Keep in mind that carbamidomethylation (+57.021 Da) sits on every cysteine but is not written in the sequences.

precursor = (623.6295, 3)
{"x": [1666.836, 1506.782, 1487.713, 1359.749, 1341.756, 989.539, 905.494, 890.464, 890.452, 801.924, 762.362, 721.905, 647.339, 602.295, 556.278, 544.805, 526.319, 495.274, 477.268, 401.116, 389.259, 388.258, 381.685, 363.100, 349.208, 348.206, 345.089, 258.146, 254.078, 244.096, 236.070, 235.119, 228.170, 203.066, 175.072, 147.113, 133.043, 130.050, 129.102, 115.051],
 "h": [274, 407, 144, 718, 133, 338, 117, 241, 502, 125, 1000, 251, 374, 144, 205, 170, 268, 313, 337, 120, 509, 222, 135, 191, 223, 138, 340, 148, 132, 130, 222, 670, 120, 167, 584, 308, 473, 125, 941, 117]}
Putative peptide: DSCM[Oxidation]GTLVVKN[Deamidated]GGKEEK
Reliability: near certain, 99%
Alternative assignments: nothing close
Modified residues: oxidation on M4 and deamidation on N11 | Precursor mass error: +0.6 ppm | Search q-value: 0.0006 | Source protein: Complement C3 (C3, Q2UVX4) | Taxon: Bos taurus
Annotated peaks: y7 at 762.362, y1-H2O at 129.102, y13 at 1359.749, a2 at 175.072, imm(C(cam)) at 133.043, y14 at 1506.782, y6 at 647.339, b3-H2O at 345.089, y9 at 989.539, y9++ at 495.274, y1 at 147.113, y15 at 1666.836, y8 at 890.464, y15+++ at 556.278, b3 at 363.100, y10++ at 544.805, b2 at 203.066, y2-H2O at 258.146, parent-CH4SO+++ at 602.295, y7++ at 381.685, y13-H2O at 1341.756, internal VK at 228.170, internal GG at 115.051

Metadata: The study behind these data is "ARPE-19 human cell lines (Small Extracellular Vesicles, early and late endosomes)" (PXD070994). Source organism: Homo sapiens. The sample: strain: ARPE-19; material: small extracellular vesicles. Enzymatic digestion was performed using trypsin. The instrument used was Q Exactive HF.